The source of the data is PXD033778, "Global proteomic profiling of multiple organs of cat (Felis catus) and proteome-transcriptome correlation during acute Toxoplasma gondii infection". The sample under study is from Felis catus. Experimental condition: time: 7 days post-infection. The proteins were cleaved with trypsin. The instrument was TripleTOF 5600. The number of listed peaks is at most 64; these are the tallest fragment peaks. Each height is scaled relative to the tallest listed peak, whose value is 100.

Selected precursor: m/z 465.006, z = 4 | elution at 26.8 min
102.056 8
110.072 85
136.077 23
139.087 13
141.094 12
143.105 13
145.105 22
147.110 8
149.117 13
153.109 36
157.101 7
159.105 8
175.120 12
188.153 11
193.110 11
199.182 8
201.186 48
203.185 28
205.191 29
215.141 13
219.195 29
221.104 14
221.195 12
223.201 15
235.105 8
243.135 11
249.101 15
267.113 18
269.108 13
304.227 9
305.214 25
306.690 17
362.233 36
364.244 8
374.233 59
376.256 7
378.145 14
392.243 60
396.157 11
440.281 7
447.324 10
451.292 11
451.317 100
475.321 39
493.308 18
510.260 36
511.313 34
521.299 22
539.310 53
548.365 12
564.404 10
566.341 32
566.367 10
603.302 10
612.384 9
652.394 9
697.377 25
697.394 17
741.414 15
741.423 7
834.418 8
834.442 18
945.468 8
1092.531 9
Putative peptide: [+304.2054]-SFILEEHMDK[+304.2054] (confidence 0.99)
Formula: C69[13C]14H133N19[15N]2O24S
Bond coverage: 7 of 9
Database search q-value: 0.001
Protein: 3-hydroxyisobutyryl-CoA hydrolase (HIBCH, A0ABI7ZCK7)
Species: Felis catus
Neutral mass: 1855.995 Da
Residues the ladder does not order: H7-M8
Assignments: 102.056 [imm. E], 110.072 [imm. H], 305.214 [tag ion], 364.244 [a1], 392.243 [b1], 451.317 [y1], 511.313 [a2], 521.299 [b2-18], 539.310 [b2], 566.341 [y2], 603.302 [y7^2], 652.394 [b3], 834.442 [y4], 945.468 [y5-18], 1092.531 [y6]